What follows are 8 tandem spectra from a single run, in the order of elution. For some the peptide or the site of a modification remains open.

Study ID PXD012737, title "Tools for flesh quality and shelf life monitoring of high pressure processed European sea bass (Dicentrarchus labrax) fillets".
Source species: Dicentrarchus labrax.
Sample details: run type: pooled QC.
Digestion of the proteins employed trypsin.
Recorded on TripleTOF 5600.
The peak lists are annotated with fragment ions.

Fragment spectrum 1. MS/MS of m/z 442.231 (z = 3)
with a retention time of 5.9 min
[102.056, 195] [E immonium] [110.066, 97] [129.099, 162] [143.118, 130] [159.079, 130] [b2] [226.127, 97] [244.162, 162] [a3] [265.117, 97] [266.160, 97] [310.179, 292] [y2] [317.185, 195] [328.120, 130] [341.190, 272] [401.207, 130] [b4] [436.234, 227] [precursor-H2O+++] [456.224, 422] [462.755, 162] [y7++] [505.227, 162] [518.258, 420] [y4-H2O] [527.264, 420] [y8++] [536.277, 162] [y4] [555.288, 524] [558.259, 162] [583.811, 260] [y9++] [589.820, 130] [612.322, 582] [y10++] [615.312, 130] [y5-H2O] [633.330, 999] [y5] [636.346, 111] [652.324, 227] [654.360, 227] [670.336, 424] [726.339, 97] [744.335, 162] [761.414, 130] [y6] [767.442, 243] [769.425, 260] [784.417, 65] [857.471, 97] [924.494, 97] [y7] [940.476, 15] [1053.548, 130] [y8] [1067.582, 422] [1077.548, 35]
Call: TGIEYKPPEYK
Certainty: 99%
Monoisotopic mass: 1323.6711 Da
Cleavages seen: 8 of 10
Measured neutral mass: 1323.671 Da
Order not fixed by the main ion series: P8-E9, Y10-K11

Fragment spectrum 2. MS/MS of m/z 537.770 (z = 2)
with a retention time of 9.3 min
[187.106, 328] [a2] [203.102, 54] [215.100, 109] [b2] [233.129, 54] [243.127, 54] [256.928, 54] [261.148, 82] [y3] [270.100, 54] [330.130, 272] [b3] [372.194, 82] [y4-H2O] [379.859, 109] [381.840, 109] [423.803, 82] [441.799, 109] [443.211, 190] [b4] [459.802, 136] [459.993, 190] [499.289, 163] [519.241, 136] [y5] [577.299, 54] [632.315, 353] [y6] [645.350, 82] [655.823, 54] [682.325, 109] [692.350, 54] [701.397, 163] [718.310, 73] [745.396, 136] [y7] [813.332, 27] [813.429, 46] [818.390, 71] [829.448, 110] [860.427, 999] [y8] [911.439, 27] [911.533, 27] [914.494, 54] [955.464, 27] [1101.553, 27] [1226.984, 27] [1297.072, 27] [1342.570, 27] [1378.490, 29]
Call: DVDIIEEGGK
Certainty: 90%
Monoisotopic mass: 1073.5241 Da
Cleavages seen: 5 of 9
Protein match: Titin (A0A8P4FY84)
Measured neutral mass: 1073.525 Da
Order not fixed by the main ion series: D1-V2, G8-K10

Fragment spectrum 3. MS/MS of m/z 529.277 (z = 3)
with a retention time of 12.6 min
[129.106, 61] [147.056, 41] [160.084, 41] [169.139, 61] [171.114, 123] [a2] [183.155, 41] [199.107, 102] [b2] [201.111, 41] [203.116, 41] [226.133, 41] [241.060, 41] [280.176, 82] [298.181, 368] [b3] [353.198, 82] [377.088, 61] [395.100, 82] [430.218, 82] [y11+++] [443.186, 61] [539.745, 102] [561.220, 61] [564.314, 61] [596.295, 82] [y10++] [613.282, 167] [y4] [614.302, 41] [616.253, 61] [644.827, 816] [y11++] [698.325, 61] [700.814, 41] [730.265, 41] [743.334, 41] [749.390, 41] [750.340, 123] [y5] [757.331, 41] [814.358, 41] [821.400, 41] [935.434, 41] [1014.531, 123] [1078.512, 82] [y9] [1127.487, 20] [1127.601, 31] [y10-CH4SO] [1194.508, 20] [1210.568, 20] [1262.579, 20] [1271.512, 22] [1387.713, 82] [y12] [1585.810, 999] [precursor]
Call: TPVPLGSLAHQM[Oxidation]YR
Certainty: 90%
Monoisotopic mass: 1584.8082 Da
Cleavages seen: 6 of 13
Protein match: 3-hydroxyisobutyrate dehydrogenase (hibadhb, A0A8C4NN06)
Measured neutral mass: 1584.809 Da
Order not fixed by the main ion series: T1-P2, G6-A9, Q11-R14

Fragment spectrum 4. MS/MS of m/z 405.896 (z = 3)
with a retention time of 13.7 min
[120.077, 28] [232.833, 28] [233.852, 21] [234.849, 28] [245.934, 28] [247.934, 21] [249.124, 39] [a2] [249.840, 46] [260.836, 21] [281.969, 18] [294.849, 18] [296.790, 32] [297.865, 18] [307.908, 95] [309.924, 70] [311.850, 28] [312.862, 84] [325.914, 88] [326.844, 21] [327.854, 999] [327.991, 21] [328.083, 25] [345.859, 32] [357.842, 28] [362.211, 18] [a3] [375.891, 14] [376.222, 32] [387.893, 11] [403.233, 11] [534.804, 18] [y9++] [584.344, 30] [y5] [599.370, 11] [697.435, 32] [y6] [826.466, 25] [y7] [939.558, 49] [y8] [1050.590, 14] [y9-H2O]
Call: FEIELSRPPK
Certainty: 90%
Monoisotopic mass: 1214.6659 Da
Cleavages seen: 5 of 9
Protein match: Titin (A0A8P4FY84)
Measured neutral mass: 1214.666 Da
Order not fixed by the main ion series: S6-K10

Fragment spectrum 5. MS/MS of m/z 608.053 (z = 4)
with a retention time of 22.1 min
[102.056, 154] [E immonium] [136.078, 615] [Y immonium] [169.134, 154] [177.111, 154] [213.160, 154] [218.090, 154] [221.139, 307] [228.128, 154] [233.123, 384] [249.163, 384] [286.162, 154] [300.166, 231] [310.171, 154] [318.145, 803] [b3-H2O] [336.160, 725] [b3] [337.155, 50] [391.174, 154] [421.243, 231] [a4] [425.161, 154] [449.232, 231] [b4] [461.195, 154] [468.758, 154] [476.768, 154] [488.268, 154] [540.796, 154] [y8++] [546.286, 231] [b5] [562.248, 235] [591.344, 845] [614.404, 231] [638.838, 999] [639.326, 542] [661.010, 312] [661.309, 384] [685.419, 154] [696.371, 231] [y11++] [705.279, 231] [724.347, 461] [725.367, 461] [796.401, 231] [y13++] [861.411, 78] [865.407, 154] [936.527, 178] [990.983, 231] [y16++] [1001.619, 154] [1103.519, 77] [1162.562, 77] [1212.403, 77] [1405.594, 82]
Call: ATYIPYEAEDPVEC[Propionamide]LHVRPR
Certainty: 90%
Monoisotopic mass: 2428.1845 Da
Cleavages seen: 6 of 19
Protein match: Alpha-2-macroglobulin (LOC127362165, A0A8P4G730)
Measured neutral mass: 2428.183 Da
Order not fixed by the main ion series: A1-Y3, Y6-E7, A8-E9, D10-V12, E13-R20

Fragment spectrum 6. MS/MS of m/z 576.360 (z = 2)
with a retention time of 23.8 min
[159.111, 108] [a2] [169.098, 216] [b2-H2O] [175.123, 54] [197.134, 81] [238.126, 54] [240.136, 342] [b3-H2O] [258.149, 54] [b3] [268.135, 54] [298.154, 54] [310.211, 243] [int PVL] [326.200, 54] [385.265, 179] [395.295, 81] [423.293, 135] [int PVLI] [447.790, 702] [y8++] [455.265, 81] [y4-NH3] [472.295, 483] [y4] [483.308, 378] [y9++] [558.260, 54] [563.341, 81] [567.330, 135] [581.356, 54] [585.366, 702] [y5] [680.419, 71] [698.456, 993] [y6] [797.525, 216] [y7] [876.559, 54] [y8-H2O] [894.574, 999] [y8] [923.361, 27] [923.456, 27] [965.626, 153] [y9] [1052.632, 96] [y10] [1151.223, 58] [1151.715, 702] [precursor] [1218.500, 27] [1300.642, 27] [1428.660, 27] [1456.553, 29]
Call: VSAPVLISPIR
Certainty: 99%
Monoisotopic mass: 1150.7074 Da
Cleavages seen: 7 of 10
Protein match: Titin (A0A8P4FY84)
Measured neutral mass: 1150.705 Da
Order not fixed by the main ion series: S8-R11

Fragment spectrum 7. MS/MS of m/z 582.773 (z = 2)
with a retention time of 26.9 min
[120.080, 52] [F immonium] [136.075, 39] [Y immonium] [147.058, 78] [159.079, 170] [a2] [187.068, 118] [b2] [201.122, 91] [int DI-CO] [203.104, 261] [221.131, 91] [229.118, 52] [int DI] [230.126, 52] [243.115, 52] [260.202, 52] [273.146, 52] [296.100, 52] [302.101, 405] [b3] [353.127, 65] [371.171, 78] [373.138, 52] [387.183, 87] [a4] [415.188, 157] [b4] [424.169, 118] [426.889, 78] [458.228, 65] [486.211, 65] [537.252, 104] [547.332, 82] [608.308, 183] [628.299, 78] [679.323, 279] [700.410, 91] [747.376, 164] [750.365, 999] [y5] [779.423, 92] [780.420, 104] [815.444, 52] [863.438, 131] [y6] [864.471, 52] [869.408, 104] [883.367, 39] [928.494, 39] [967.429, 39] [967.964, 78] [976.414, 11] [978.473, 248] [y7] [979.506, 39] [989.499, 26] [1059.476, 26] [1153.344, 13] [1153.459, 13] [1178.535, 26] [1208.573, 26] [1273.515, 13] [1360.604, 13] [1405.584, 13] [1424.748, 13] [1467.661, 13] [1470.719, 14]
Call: GEDIYQFHR
Certainty: 75%
Measured neutral mass: 1163.531 Da

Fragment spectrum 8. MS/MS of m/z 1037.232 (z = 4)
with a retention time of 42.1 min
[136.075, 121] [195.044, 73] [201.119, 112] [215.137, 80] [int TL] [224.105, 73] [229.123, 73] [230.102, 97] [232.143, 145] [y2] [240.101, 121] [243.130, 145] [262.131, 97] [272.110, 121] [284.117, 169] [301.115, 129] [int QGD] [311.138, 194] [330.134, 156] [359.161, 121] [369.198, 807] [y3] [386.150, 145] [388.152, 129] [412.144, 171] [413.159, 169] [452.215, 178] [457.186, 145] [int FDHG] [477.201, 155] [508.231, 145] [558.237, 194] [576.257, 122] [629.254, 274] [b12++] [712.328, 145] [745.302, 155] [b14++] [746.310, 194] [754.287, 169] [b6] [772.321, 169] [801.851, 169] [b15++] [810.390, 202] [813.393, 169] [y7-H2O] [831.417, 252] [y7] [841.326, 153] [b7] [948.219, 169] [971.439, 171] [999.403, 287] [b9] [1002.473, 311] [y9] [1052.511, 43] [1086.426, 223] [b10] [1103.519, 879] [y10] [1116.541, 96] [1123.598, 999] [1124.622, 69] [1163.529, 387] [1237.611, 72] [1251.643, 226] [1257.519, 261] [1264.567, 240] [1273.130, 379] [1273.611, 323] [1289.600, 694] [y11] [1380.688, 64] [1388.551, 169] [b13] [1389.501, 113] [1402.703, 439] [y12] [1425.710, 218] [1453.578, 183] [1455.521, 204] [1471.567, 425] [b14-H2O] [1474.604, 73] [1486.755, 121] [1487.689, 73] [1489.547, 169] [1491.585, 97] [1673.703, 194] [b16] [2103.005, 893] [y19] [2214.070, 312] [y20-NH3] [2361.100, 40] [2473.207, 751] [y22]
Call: DNQQMHSSASNGMTLALEQGDQLSVTLWTGNSIFDHGR
Certainty: 90%
Monoisotopic mass: 4144.8967 Da
Cleavages seen: 17 of 37
Protein match: C1q domain-containing protein (LOC127368403, A0A8C4E9R9)
Measured neutral mass: 4144.899 Da
Order not fixed by the main ion series: D1-H6, S8-A9, N11-G12, L17-Q19, G20-T26, G30-N31, S32-D35, G37-R38